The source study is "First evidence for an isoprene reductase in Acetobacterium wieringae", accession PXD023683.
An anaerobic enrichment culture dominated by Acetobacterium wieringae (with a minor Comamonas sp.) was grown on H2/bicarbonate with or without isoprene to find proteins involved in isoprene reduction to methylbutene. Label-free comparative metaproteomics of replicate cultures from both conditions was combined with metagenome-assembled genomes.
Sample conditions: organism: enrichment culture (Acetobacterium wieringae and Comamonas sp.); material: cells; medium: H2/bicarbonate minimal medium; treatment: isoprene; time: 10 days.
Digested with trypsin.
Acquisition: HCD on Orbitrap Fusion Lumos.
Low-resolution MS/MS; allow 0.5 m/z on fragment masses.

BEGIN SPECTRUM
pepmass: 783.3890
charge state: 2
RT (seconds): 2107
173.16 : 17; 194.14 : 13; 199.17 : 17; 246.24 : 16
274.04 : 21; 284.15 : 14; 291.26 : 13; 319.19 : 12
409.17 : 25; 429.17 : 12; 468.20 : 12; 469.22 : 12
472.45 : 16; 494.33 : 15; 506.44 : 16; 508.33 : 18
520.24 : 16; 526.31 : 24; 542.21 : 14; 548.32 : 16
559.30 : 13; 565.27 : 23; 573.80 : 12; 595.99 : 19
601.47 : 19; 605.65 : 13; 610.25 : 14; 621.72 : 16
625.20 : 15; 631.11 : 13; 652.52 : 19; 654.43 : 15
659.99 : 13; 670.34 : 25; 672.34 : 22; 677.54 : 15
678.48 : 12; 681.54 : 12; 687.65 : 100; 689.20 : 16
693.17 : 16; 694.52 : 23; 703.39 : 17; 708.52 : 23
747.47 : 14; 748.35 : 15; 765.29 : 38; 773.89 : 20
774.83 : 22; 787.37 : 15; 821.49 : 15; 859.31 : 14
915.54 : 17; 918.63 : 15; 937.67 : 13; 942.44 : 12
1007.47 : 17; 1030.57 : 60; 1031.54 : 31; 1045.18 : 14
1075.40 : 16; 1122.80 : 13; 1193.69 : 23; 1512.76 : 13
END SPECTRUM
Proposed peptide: VTDGYN[+0.9840]GADLEAIVK
How sure: 0.98
Mods: deamidation on N6; Chemical formula: C68H108N16O26; Monoisotopic mass: 1564.7621 Da; Bonds covered: 7 of 14; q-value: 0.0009; Neutral mass: 1564.763 Da
Ions assigned: 246.24 = y2; 559.30 = y5; 672.34 = y6; 787.37 = y7; 915.54 = y9; 1030.57 = y10; 1193.69 = y11; 1007.47 = b10; 654.43 = y6-H2O; 173.16 = a2; 508.33 = a5; 1031.54 = y10 M+1